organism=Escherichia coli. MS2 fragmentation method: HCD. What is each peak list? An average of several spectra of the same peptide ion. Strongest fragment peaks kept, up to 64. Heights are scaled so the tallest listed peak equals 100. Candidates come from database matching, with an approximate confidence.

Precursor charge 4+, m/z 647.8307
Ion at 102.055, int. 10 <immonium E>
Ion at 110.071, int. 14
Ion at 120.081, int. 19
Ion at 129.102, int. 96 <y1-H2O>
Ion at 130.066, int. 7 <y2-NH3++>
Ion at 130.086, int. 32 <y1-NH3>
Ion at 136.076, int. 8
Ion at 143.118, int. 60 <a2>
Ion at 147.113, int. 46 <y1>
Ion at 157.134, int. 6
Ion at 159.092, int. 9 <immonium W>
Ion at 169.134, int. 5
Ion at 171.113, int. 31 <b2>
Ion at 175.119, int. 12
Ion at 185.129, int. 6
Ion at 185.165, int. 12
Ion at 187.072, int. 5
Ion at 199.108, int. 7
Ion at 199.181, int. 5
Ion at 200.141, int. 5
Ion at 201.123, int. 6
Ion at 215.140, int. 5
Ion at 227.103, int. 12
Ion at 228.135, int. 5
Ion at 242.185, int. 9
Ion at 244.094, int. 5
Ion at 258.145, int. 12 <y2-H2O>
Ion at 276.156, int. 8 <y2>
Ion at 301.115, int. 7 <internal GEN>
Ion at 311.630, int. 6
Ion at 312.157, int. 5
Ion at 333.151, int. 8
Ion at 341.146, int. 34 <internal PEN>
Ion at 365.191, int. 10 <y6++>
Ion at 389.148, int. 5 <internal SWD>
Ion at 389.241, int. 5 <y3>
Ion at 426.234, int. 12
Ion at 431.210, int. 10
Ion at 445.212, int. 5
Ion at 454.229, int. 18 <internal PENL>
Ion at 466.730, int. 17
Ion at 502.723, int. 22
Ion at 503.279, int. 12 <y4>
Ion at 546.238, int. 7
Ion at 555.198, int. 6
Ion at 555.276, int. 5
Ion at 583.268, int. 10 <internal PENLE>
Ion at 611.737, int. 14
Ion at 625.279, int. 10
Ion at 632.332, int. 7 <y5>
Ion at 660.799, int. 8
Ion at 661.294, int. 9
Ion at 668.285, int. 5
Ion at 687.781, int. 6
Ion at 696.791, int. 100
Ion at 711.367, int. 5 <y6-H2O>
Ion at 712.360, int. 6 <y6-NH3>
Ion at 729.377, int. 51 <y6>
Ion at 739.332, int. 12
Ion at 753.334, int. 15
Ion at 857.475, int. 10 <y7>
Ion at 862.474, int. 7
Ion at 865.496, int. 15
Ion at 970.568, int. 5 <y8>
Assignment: AVLGENAPVDSWDLILKPENLEK with a potassium ion in place of a proton (+37.956 Da); the site is not settled, good, 90%
Protein: Putrescine-binding periplasmic protein PotF (potF, P31133)